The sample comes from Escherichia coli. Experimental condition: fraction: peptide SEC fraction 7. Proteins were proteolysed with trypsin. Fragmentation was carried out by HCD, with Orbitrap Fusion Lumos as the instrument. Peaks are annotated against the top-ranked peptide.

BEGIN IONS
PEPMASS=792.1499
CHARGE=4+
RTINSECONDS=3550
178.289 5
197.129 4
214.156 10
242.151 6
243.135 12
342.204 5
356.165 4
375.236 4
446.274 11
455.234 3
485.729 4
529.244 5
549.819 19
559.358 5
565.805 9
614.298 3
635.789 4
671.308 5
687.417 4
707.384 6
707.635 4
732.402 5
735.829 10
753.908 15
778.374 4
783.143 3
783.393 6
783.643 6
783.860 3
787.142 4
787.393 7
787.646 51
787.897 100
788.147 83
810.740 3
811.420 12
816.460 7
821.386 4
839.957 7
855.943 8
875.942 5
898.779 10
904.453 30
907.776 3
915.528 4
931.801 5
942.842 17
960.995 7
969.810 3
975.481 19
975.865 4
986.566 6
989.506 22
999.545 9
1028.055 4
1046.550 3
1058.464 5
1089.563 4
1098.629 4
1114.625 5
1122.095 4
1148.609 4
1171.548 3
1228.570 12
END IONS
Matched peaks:
- y3 +SLR, 375.236
- y4 +A, 446.274
- y5 +L, 559.358
- y6 +Q, 687.417
- y7 +E, 816.460
- y8 +V, 915.528
- y9 +A, 986.566
- y10 +Q, 1114.625
- y14^2+, 753.908
- y15^2+ +D, 811.420
- y16^2+ +E, 875.942
- y17^2+ +G, 904.453
- y18^2+ +L, 960.995
- y19^2+ +G, 989.506
- y21^2+ +SI, 1089.563
- y23^3+ +HD, 810.740
- y25^3+ +YT, 898.779
- y26^3+ +V, 931.801
- y27^3+ +M, 975.481
- b2 +QI, 242.151
- b3-NH3, 356.165
- b4-NH3, 455.234
- b8-H2O^2+, 485.729
- b9-NH3, 1058.464
- b9-H2O^2+, 529.244
- b10-NH3, 1171.548
- b11-NH3, 1228.570
- b11-H2O^2+, 614.298
- b15-H2O^2+, 821.386
- a2, 214.156
- precursor-H2O^4+, 787.646
- precursor-NH3^4+, 787.897
- precursor-NH3^4+ isotope, 788.147
Proposed peptide: QIMVYTHDSIGLGEDGPTHQAVEQLASLR - confident
PTMs: none
Molecular formula: C136H217N39O46S
Share of listed intensity explained: 71%
Backbone bonds with an ion: 19 of 28
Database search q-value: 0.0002
Protein: Transketolase 2 (tktB, P33570)
Protein positions: 454-482
Species: Escherichia coli